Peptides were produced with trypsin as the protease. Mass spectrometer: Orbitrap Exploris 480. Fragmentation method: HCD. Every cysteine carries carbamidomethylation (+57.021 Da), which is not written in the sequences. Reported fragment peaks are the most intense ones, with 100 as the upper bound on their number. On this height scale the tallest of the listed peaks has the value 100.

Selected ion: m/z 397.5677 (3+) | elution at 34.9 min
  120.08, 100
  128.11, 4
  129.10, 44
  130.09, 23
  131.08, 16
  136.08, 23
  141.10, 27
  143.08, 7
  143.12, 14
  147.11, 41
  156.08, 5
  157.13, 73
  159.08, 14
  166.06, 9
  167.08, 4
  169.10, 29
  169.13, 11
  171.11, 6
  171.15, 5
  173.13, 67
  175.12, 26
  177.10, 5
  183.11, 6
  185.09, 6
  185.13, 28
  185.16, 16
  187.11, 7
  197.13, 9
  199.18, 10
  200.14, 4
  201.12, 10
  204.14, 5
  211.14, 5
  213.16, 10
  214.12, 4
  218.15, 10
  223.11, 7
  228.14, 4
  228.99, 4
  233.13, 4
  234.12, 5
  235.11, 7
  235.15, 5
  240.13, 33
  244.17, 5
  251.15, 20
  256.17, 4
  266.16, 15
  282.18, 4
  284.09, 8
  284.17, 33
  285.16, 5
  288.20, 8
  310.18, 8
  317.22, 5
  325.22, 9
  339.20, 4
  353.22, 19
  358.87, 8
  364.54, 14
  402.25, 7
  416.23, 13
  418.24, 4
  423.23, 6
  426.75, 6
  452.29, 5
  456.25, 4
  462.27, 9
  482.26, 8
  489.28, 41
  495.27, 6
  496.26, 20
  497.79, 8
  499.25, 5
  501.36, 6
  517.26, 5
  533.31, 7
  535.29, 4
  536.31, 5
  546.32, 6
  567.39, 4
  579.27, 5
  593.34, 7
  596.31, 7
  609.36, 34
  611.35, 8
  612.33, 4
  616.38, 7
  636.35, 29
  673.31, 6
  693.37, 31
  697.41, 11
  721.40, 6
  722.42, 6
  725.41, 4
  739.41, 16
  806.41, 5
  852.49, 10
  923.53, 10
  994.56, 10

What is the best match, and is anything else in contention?
VPAALENVIHK
Conf.: secure, 99%

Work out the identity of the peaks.
y1-H2O+: 129.10
y1-NH3+: 130.09
y1+: 147.11
a2+: 169.13
b2+: 197.13
y2-H2O+: 266.16
y2+: 284.17
b4+: 339.20
y10+++: 364.54
y7-NH3++: 418.24
y7++: 426.75
b5+: 452.29
y8++: 462.27
y9-NH3++: 489.28
y9++: 497.79
y10++: 546.32
y5-NH3+: 593.34
y6-H2O+: 721.40
y6+: 739.41
y7+: 852.49
y8+: 923.53
y9+: 994.56